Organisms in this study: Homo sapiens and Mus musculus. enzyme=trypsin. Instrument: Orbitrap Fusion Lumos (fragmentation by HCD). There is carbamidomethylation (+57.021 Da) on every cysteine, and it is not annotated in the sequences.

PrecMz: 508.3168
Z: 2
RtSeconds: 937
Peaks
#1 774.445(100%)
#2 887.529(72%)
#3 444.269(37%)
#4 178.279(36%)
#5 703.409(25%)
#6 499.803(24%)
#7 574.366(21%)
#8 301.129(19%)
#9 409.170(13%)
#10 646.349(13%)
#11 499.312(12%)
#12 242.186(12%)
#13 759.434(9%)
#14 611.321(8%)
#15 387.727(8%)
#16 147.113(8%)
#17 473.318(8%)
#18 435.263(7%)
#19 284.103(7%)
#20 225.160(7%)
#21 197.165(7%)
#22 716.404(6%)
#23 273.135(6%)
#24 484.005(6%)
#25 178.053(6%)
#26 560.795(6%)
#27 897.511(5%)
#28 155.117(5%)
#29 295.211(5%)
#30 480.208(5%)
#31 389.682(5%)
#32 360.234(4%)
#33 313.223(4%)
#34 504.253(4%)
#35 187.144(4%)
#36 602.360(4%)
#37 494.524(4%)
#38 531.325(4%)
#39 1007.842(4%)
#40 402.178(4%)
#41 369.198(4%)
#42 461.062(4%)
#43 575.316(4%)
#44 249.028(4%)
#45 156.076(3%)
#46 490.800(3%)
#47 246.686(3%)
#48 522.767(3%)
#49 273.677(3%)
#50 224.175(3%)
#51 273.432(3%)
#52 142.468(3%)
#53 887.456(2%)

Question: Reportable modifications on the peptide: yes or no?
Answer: Nope.

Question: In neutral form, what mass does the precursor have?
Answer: In daltons, 1014.619, from (m/z − 1.00728) × 2.

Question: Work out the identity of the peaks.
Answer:
- y7, 774.445
- y8, 887.529
- y8++, 444.269
- y6, 703.409
- precursor-NH3++, 499.803
- y5, 574.366
- precursor-H2O++, 499.312
- b2, 242.186
- y7++, 387.727
- y1, 147.113
- y4, 473.318
- b8++, 435.263
- b2-NH3, 225.160
- b3-H2O, 295.211
- y3, 360.234
- b3, 313.223
- b2-H2O, 224.175

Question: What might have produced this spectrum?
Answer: KLAETLGRK
Confidence in the match: 0.99

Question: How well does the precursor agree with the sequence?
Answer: The error is +0.5 ppm, given a calculated m/z of 508.3166.

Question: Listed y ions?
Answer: y1, y3, y4, y5, y6, y7 and y8.

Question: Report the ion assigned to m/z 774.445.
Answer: Peak m/z 774.445 -> y7: the last 7 residues (AETLGRK), charge 1+.